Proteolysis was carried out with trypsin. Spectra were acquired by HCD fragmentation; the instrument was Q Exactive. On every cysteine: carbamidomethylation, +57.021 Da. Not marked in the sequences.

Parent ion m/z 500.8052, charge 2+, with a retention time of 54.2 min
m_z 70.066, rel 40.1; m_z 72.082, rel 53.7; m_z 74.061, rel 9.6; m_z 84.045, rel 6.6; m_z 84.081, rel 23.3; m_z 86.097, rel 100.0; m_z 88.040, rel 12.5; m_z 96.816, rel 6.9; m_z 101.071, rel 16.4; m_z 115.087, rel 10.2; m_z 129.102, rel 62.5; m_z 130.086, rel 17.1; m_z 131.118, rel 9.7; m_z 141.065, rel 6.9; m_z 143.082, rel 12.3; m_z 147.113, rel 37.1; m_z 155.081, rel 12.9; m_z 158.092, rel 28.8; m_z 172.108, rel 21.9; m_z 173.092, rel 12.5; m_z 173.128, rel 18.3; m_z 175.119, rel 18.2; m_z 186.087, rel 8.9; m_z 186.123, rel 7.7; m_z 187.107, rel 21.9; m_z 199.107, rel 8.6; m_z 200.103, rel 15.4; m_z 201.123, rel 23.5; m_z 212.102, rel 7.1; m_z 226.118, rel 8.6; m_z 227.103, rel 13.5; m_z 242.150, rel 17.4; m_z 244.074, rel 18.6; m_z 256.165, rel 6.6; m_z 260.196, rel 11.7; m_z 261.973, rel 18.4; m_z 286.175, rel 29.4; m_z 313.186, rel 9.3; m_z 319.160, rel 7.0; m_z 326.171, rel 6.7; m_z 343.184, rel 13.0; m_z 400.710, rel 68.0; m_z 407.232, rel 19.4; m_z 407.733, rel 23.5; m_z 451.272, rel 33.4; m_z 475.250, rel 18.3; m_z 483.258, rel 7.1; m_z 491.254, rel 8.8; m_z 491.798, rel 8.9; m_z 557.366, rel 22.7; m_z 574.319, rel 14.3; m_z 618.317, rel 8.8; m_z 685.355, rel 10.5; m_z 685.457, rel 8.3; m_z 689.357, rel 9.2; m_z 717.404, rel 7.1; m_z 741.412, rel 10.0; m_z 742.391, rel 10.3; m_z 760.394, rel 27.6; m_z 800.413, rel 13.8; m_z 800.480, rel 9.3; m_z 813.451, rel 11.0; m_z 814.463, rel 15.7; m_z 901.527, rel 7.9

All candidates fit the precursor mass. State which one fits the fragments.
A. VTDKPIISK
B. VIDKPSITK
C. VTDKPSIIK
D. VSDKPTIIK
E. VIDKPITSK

Option C: VTDKPSIIK.

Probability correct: 0.90
Other candidates: VTDKPSLIK - 0.10
Fragment matches (best match): 147.113 y1, 260.196 y2, 557.366 y5, 685.457 y6, 800.480 y7, 901.527 y8, 451.272 y8^2+, 201.123 b2, 741.412 b7, 129.102 y1-H2O, 130.086 y1-NH3, 173.128 a2, 491.798 precursor-H2O^2+, 313.186 int(KPS), 70.066 Imm-P, 72.082 Imm-V, 74.061 Imm-T, 84.081 Imm-K-NH3, 86.097 Imm-L/I, 88.040 Imm-D